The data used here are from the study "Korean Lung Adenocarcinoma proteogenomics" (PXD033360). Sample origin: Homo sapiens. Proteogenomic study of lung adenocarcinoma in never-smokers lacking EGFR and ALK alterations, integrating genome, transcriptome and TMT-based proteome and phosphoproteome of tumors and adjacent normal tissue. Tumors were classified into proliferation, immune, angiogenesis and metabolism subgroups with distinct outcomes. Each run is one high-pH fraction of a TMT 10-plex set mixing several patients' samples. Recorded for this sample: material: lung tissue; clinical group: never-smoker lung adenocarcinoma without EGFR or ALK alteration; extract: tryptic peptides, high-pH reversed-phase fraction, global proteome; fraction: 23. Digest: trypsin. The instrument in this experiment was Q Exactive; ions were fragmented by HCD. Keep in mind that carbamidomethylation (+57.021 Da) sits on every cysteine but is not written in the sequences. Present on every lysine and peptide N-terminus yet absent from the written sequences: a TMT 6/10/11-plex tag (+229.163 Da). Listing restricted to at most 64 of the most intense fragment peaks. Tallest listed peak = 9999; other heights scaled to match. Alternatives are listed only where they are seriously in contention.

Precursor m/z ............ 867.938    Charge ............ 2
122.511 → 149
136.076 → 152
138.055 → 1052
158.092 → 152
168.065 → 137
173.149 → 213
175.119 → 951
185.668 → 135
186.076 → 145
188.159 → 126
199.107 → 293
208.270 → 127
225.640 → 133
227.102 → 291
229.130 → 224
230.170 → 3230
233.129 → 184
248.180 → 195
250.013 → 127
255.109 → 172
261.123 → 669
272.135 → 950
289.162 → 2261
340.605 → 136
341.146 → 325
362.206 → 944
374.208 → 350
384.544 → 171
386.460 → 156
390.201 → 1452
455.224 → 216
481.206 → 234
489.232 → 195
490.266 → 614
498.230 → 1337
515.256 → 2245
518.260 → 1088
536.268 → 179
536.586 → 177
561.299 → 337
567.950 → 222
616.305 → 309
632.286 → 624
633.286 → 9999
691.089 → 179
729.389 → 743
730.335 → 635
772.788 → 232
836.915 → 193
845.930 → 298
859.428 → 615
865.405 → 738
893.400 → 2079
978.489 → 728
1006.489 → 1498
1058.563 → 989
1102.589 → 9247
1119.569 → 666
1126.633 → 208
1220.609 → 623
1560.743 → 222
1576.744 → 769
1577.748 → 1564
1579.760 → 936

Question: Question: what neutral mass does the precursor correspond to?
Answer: First m/z − 1.00728, then × 2: 1733.861 Da.

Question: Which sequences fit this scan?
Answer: CQDPYILTPENR, 0.99

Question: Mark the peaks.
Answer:
y(1)	175.119
y(2)	289.162
y(4)	515.256
y(5)	616.305
y(6)	729.389
y(9)	1102.589
b(1)	390.201
b(2)	518.260
b(3)	633.286
b(4)	730.335
b(5)	893.400
b(6)	1006.489
b(7)	1119.569
b(8)	1220.609
b(11)	1560.743
y(1)-NH3	158.092
y(2)-NH3	272.135
y(4)-NH3	498.230
a(1)	362.206
a(2)	490.266
a(5)	865.405
a(6)	978.489
precursor-NH3++	859.428
int(TP)	199.107
int(PE)	227.102
int(PY-CO)	233.129
int(PY)	261.123
int(QDP)	341.146
int(PYI)	374.208
int(DPYI)	489.232
Imm-Y	136.076
intact tag	230.170

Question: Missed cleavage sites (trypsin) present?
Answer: The peptide contains none.